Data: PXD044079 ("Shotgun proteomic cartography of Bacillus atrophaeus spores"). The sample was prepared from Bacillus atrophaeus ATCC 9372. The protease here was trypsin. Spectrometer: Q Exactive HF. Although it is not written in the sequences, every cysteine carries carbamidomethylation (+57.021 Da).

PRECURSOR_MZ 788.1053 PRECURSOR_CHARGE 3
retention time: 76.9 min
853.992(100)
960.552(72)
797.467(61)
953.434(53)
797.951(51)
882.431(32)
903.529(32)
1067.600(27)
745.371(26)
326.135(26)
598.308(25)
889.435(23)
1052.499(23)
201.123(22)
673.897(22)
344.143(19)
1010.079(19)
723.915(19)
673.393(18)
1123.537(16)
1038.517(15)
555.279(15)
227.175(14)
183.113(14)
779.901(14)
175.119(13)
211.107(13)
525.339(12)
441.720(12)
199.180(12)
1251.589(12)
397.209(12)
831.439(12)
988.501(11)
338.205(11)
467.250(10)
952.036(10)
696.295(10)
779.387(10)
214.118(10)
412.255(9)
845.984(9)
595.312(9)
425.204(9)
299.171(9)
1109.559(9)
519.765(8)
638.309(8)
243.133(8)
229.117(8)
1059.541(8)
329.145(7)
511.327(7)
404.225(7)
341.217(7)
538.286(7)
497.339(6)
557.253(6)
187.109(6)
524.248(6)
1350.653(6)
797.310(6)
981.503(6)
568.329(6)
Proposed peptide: EVDVNVIFTPLHGTANKPVRR (firm)
Modified residues: none
Elemental formula: C105H172N32O30
Calculated monoisotopic mass: 2361.2917 Da
Bonds covered: 9 of 20
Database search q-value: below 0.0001
Neutral mass: 2361.294 Da
Residues the ladder does not order: E1-V2, I7-F8, P10-L11, H12-R20
Annotated peaks:
853.992(100) y15^2
960.552(72) y17^2
797.467(61) unassigned
953.434(53) unassigned
797.951(51) unassigned
882.431(32) unassigned
903.529(32) y16^2
1067.600(27) y19^2
745.371(26) unassigned
326.135(26) b3-H2O
598.308(25) unassigned
889.435(23) unassigned
1052.499(23) unassigned
201.123(22) a2
673.897(22) y12^2 isotope
344.143(19) b3
1010.079(19) y18^2
723.915(19) y13^2
673.393(18) y12^2
1123.537(16) unassigned
1038.517(15) unassigned
555.279(15) unassigned
227.175(14) unassigned
183.113(14) unassigned
779.901(14) unassigned
175.119(13) y1
211.107(13) b2-H2O
525.339(12) unassigned
441.720(12) unassigned
199.180(12) unassigned
1251.589(12) unassigned
397.209(12) unassigned
831.439(12) unassigned
988.501(11) unassigned
338.205(11) unassigned
467.250(10) unassigned
952.036(10) y17-NH3^2
696.295(10) unassigned
779.387(10) unassigned
214.118(10) int. VN
412.255(9) y7-NH3^2
845.984(9) unassigned
595.312(9) unassigned
425.204(9) b4-H2O
299.171(9) unassigned
1109.559(9) unassigned
519.765(8) unassigned
638.309(8) b6-H2O
243.133(8) unassigned
229.117(8) b2
1059.541(8) unassigned
329.145(7) int. DVN
511.327(7) unassigned
404.225(7) unassigned
341.217(7) unassigned
538.286(7) unassigned
497.339(6) unassigned
557.253(6) b5
187.109(6) unassigned
524.248(6) unassigned
1350.653(6) unassigned
797.310(6) unassigned
981.503(6) unassigned
568.329(6) y10^2